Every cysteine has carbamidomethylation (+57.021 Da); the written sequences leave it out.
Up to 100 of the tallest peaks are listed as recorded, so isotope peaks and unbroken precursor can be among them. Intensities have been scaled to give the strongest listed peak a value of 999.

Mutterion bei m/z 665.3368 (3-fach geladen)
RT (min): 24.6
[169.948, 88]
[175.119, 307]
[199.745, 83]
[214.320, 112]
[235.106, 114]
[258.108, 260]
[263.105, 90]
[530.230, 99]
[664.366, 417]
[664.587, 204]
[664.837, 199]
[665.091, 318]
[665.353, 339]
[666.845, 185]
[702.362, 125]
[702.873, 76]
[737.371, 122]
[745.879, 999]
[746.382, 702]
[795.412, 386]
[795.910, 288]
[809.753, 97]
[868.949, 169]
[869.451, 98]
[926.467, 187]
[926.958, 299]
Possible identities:
  AADFVSAGSGETREEALKR [strong]
PTMs: none | Elemental formula: C83H136N26O31 | Theoretical neutral mass: 1992.9865 Da | Matched intensity: 57% | Bonds covered: 6 of 18 | Residues whose order the peaks leave open: A7-K18
Fragment ions: 175.119 -> y1, 258.108 -> b3, 702.362 -> y13^2, 737.371 -> y14-NH3^2, 745.879 -> y14^2, 746.382 -> y14^2+i, 795.412 -> y15^2, 795.910 -> y15^2+i, 868.949 -> y16^2, 869.451 -> y16^2+i, 926.467 -> y17^2

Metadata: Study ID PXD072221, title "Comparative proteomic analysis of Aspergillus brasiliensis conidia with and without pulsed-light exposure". The origin of the sample is Aspergillus brasiliensis CBS 101740. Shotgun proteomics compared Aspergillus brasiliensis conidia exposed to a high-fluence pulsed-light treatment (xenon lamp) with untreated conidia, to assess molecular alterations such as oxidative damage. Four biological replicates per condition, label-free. Conditions of this sample: strain: CBS 101740; material: conidia; treatment: pulsed light; dose: 1.24 J/cm2. Peptides were produced with trypsin as the protease. Data acquired on Q Exactive HF.